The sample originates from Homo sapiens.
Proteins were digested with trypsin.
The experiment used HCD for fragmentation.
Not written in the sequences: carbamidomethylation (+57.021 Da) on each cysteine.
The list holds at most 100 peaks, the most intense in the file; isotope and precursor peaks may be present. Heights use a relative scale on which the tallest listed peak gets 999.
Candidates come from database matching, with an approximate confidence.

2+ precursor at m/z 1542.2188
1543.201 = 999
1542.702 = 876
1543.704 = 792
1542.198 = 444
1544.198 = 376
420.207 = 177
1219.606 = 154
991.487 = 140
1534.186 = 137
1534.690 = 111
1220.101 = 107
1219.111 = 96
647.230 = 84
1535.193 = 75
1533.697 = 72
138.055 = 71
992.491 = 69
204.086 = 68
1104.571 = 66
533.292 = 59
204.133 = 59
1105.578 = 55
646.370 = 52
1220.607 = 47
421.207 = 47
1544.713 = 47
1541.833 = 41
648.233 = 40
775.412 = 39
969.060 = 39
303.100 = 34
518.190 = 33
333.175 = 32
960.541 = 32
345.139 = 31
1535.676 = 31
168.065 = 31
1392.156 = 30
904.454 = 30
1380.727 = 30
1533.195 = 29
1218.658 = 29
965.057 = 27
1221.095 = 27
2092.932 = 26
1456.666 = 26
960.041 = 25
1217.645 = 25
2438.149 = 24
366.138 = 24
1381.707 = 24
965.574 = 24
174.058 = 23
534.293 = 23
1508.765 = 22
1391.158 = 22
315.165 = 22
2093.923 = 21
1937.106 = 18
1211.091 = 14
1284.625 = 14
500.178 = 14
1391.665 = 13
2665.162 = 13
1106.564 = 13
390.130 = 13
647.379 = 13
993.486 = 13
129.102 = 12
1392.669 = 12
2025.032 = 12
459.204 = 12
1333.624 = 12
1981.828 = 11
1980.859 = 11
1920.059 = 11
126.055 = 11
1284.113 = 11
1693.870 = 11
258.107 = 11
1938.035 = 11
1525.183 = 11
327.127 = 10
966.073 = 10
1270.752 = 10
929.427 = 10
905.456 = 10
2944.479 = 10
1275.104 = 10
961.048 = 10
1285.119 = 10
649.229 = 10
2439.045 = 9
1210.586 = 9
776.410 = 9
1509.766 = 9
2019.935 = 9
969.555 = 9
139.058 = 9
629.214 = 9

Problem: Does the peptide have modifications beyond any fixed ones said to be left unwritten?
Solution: Yes, list acetylation on the N-terminus.

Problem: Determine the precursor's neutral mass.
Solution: Using (m/z − 1.00728) × 2, the mass is 3082.423 Da.

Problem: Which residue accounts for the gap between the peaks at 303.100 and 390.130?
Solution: The separation is 87.030, consistent with serine (S) at residue mass 87.032.

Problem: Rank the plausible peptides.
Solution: {"[+42.0106]-MESQEPTESSQNGKQYIISEELISEGK": "confident, 99%"}

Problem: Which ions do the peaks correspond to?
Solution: 129.102 y1-18 | 174.058 b1 | 204.133 y2 | 258.107 int QE | 303.100 b2 | 315.165 y3-18 | 327.127 int ESQ-18 | 333.175 y3 | 345.139 int ESQ | 390.130 b3 | 420.207 y4 | 421.207 y4 M+1 | 459.204 int ISEE | 500.178 b4-18 | 518.190 b4 | 533.292 y5 | 534.293 y5 M+1 | 629.214 b5-18 | 646.370 y6 | 647.230 b5 | 647.379 y6 M+1 | 648.233 b5 M+1 | 775.412 y7 | 776.410 y7 M+1 | 904.454 y8 | 905.456 y8 M+1 | 991.487 y9 | 992.491 y9 M+1 | 993.486 y9 M+2 | 1104.571 y10 | 1105.578 y10 M+1 | 1210.586 y22-17^2 | 1211.091 y22-17^2 M+1 | 1217.645 y11 | 1218.658 y11 M+1 | 1219.111 y22^2 | 1219.606 y22^2 M+1 | 1220.101 y22^2 M+2 | 1220.607 y22^2 M+3 | 1275.104 y23-17^2 | 1380.727 y12 | 1391.158 y25^2 | 1391.665 y25^2 M+1 | 1392.156 y25^2 M+2 | 1392.669 y25^2 M+3 | 1508.765 y13 | 1509.766 y13 M+1 | 1533.195 parent-18^2 | 1533.697 parent-17^2 | 1534.186 parent-17^2 M+1 | 1534.690 parent-17^2 M+2 | 1535.193 parent-17^2 M+3 | 1693.870 y15 | 2092.932 b18 | 2093.923 b18 M+1